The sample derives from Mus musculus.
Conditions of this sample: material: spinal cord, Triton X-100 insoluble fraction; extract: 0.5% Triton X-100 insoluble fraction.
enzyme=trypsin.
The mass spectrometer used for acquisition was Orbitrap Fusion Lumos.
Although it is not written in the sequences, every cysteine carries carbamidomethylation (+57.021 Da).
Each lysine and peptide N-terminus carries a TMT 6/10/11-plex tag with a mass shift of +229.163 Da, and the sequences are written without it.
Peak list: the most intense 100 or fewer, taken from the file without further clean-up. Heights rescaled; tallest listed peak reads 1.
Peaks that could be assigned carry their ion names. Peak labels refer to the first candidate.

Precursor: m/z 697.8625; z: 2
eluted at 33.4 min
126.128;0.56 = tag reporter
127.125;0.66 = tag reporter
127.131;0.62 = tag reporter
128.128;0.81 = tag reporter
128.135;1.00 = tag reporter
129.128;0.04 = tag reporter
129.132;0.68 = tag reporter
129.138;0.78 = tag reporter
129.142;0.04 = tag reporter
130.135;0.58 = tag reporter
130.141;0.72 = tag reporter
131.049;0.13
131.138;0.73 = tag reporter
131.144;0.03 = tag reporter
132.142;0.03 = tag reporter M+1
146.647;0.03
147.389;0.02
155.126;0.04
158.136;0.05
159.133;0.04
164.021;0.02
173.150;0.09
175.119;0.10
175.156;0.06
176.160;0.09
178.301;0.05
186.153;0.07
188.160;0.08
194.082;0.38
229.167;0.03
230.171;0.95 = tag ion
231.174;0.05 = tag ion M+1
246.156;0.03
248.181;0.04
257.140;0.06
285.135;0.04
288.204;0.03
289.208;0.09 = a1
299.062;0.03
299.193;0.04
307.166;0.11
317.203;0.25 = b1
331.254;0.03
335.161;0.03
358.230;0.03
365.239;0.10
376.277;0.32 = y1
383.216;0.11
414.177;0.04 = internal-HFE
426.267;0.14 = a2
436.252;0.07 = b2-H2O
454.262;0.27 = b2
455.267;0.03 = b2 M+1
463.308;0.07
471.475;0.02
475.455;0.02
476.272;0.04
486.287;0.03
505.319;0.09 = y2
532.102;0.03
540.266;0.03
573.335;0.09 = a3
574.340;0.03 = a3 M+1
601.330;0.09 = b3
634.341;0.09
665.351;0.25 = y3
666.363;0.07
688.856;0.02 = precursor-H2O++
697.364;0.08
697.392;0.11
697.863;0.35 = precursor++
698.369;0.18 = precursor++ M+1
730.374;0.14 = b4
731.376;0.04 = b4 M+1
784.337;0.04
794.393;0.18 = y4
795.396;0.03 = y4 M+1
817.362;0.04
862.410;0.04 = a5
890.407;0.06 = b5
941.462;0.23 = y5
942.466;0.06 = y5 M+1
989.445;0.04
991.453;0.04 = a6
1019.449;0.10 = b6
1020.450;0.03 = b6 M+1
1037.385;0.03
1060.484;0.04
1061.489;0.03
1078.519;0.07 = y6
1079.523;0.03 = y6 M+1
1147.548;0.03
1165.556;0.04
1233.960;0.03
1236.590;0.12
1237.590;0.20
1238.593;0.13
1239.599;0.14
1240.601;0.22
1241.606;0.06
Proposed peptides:
1. SHFECEK (confidence 99%)
Modified residues: only the fixed ones | Calculated monoisotopic mass: 1393.7066 Da | Precursor error: +2.8 ppm | Cleavages seen: 6 of 6 | Protein's organism: Mus musculus | Precursor neutral mass: 1393.710 Da